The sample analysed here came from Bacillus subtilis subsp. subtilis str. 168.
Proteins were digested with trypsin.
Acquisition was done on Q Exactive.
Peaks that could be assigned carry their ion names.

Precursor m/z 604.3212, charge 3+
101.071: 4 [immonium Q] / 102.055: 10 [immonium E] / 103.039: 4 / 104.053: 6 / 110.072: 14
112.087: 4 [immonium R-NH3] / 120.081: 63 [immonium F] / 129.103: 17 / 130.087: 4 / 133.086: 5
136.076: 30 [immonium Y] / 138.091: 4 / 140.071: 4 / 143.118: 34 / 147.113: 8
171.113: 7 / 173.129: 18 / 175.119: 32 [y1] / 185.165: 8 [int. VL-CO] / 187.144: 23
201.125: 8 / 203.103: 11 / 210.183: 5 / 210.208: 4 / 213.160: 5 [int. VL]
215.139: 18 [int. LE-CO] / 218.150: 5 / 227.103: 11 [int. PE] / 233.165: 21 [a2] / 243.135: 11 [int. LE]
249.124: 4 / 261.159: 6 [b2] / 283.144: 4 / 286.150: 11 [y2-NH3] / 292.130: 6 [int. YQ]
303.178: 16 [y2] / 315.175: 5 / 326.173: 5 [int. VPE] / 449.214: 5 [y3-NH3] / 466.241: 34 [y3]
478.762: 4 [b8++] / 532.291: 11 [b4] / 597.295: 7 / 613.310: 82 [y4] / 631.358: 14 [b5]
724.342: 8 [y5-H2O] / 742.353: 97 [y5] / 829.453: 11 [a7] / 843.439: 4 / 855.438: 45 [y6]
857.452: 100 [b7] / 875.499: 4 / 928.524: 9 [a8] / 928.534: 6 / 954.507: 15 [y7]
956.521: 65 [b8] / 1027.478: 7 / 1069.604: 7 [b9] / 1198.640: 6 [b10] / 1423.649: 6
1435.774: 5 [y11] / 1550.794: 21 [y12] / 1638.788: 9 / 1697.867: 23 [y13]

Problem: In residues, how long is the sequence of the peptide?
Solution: Number of residues: 14.

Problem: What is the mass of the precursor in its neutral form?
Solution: The expression (m/z − 1.00728) × 3 evaluates to 1809.942 Da.

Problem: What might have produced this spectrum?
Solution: LFDRVPEVLEFYQR [secure, 99%]

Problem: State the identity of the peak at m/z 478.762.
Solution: The ion observed at m/z 478.762 is b8++. It represents the first 8 residues (LFDRVPEV), charge 2+.

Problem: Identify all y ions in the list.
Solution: y1, y2, y3, y4, y5, y6, y7, y11, y12 and y13.

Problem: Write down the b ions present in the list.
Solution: b2, b4, b5, b7, b8, b9 and b10.